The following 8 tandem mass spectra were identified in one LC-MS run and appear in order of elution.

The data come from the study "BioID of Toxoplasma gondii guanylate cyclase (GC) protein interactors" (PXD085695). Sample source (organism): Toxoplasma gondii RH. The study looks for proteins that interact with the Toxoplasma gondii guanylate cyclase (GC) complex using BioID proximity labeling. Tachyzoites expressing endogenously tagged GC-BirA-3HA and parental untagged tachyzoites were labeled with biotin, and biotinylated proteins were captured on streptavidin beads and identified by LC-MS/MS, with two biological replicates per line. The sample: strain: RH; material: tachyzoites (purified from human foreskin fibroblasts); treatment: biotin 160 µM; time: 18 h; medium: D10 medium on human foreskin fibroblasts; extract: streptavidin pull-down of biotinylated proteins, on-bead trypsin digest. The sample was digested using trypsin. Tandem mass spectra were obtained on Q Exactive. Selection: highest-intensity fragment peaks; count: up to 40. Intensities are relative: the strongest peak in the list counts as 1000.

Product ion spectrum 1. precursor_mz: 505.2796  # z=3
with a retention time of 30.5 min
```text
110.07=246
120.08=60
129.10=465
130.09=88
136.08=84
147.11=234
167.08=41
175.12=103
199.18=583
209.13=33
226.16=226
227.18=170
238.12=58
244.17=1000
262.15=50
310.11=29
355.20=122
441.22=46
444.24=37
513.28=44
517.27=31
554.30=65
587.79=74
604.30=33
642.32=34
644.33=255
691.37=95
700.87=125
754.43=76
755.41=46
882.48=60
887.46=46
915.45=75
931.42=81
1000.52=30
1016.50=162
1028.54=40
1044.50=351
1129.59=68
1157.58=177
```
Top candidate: ILIQRDETTAEPK (confidence 0.99)
PTMs: none
Chemical formula: C65H112N18O23
Calculated mass: 1512.8148 Da
Share of listed intensity explained: 61%
Protein's organism: Toxoplasma gondii
Precursor neutral mass: 1512.817 Da
Assigned peaks:
129.10,y1-H2O
130.09,y1-NH3
147.11,y1
199.18,a2
226.16,y2-H2O
227.18,b2
244.17,y2
355.20,y3-H2O
444.24,y4
513.28,internal IQRD
587.79,y10++
644.33,y11++
700.87,y12++

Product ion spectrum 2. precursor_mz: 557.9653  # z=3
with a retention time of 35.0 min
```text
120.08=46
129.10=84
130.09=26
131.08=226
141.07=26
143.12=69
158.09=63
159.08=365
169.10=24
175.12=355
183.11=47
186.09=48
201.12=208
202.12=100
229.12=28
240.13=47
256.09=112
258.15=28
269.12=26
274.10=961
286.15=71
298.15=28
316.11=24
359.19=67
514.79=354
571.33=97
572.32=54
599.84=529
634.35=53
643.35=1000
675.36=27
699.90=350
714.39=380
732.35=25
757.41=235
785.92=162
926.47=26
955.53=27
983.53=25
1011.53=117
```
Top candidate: TGDLSGIGTRPGSAVQR (confidence 0.99)
PTMs: none
Chemical formula: C68H118N24O25
Calculated mass: 1670.8700 Da
Share of listed intensity explained: 89%
Protein's organism: Toxoplasma gondii
Precursor neutral mass: 1670.874 Da
Assigned peaks:
131.08,a2
141.07,b2-H2O
158.09,y1-NH3
159.08,b2
175.12,y1
183.11,internal LS-H2O
201.12,internal LS
229.12,internal DL
240.13,internal LSG-H2O
256.09,b3-H2O
258.15,internal LSG
274.10,b3
286.15,y2-NH3
514.79,y10++
571.33,y11++
599.84,y12++
634.35,y13-H2O++
643.35,y13++
699.90,y14++
714.39,y7
757.41,y15++
785.92,y16++
1011.53,y10-NH3

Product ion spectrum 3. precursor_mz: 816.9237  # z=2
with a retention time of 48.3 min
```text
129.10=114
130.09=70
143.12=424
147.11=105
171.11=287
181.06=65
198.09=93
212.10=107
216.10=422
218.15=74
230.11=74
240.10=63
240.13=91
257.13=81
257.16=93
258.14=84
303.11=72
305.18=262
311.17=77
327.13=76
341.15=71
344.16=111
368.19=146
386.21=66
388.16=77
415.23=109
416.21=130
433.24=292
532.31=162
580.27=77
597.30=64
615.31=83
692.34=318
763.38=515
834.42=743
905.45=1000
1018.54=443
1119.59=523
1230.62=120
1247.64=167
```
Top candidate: GLSQQTLAAAC[Carbamidomethyl]VQSAK (confidence 0.99)
PTMs: carbamidomethylation on C11
Chemical formula: C67H117N21O24S
Calculated mass: 1631.8301 Da
Share of listed intensity explained: 93%
Protein's organism: Toxoplasma gondii
Precursor neutral mass: 1631.833 Da
Assigned peaks:
129.10,y1-H2O
130.09,y1-NH3
143.12,a2
147.11,y1
171.11,b2
198.09,internal SQ-H2O
212.10,internal QT-H2O
216.10,internal SQ
218.15,y2
230.11,internal QT
240.13,b3-H2O
257.13,internal QQ
258.14,b3
303.11,internal AAC[Carbamidomethyl]
305.18,y3
344.16,internal SQQ
368.19,b4-H2O
386.21,b4
388.16,internal C[Carbamidomethyl]VQ
415.23,y4-H2O
416.21,y4-NH3
433.24,y4
532.31,y5
597.30,b6-H2O
615.31,b6
692.34,y6
763.38,y7
834.42,y8
905.45,y9
1018.54,y10
1119.59,y11
1230.62,y12-NH3
1247.64,y12

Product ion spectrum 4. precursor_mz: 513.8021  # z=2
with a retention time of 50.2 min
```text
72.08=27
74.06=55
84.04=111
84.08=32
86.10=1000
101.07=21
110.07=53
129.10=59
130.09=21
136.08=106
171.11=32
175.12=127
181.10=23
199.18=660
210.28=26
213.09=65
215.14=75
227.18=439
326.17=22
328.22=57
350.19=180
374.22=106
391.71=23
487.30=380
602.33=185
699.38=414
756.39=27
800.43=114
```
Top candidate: LLTPDLAQR (confidence 0.99)
PTMs: none
Chemical formula: C45H79N13O14
Calculated mass: 1025.5869 Da
Share of listed intensity explained: 91%
Protein's organism: Toxoplasma gondii
Precursor neutral mass: 1025.590 Da
Assigned peaks:
74.06,immonium T
84.04,immonium Q-NH3
86.10,immonium L/I
101.07,immonium Q
175.12,y1
199.18,a2
213.09,internal PD
215.14,internal LT
227.18,b2
326.17,internal PDL
328.22,b3
350.19,y6++
374.22,y3
391.71,y7-H2O++
487.30,y4
602.33,y5
699.38,y6
800.43,y7

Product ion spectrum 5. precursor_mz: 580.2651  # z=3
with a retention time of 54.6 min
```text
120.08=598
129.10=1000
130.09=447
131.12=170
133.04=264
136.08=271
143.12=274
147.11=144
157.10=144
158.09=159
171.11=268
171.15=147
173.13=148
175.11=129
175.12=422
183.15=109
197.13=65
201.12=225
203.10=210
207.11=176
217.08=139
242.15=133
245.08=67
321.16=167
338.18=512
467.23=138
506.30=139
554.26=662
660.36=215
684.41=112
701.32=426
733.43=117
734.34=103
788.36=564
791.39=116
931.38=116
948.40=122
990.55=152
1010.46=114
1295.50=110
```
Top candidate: TTIKTDMC[Carbamidomethyl]SFSEYR (confidence 0.99)
PTMs: carbamidomethylation on C8
Chemical formula: C73H115N19O26S2
Calculated mass: 1737.7702 Da
Share of listed intensity explained: 54%
Protein's organism: Toxoplasma gondii
Precursor neutral mass: 1737.773 Da
Assigned peaks:
120.08,immonium F
133.04,immonium C(cam)
136.08,immonium Y
158.09,y1-NH3
175.11,a2
175.12,y1
203.10,b2
217.08,internal TD
321.16,y2-NH3
338.18,y2
467.23,y3
554.26,y4
660.36,b6
701.32,y5
788.36,y6
791.39,b7
948.40,y7
1295.50,y10

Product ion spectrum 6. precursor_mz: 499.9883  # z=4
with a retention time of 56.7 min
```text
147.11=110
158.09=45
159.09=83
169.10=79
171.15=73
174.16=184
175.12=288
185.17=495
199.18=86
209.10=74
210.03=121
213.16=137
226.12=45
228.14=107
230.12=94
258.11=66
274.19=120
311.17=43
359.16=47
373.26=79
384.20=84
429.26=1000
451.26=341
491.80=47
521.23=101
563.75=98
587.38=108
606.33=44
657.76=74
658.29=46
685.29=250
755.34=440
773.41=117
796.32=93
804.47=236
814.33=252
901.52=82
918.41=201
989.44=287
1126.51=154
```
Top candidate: LVVNADC[Carbamidomethyl]VHAYPHC[Carbamidomethyl]WR (confidence 0.99)
PTMs: carbamidomethylation on C7 and carbamidomethylation on C14
Chemical formula: C88H129N27O23S2
Calculated mass: 1995.9196 Da
Share of listed intensity explained: 37%
Precursor neutral mass: 1995.924 Da
Assigned peaks:
158.09,y1-NH3
159.09,immonium W
175.12,y1
185.17,a2
213.16,b2
521.23,y3
563.75,y8++
658.29,y4
755.34,y5
918.41,y6
989.44,y7
1126.51,y8

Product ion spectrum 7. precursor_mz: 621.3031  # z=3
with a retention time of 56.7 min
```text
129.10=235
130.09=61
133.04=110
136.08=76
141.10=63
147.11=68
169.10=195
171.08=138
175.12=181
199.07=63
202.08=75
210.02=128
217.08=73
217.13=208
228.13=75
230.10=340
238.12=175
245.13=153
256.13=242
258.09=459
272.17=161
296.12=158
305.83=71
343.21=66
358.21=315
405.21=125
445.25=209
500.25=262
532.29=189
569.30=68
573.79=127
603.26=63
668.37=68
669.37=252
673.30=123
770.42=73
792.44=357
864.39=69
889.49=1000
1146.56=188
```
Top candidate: ESPASPFPC[Carbamidomethyl]PPLSHPGGK (confidence 0.90)
PTMs: carbamidomethylation on C9
Chemical formula: C83H124N22O25S
Calculated mass: 1860.8829 Da
Share of listed intensity explained: 54%
Precursor neutral mass: 1860.887 Da
Assigned peaks:
129.10,y1-H2O
130.09,y1-NH3
133.04,immonium C(cam)
147.11,y1
199.07,b2-H2O
217.08,b2
238.12,internal SPA-H2O
256.13,internal SPA
296.12,b3-H2O
358.21,y4
445.25,y9++
500.25,internal PASPF
532.29,internal PPLSH
573.79,y11++
792.44,y8
889.49,y9
1146.56,y11

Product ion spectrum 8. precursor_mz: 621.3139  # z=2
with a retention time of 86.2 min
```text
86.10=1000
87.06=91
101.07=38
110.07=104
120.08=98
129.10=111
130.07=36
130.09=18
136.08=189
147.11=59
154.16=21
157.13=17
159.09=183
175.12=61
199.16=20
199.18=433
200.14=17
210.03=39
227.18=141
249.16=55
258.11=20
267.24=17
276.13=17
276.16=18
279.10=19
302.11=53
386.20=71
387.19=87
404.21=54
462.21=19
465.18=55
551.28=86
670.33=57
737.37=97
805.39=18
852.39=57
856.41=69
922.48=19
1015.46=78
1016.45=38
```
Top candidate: ILYDWFQEK (confidence 0.99)
PTMs: none
Chemical formula: C61H84N12O16
Calculated mass: 1240.6128 Da
Share of listed intensity explained: 81%
Protein's organism: Toxoplasma gondii
Precursor neutral mass: 1240.613 Da
Assigned peaks:
86.10,immonium L/I
101.07,immonium Q
120.08,immonium F
129.10,y1-H2O
130.09,y1-NH3
136.08,immonium Y
147.11,y1
159.09,immonium W
199.18,a2
227.18,b2
258.11,internal QE
276.16,y2
279.10,internal YD
302.11,internal DW
386.20,y3-H2O
387.19,y3-NH3
404.21,y3
462.21,internal WFQ
465.18,internal YDW
551.28,y4
737.37,y5
852.39,y6
1015.46,y7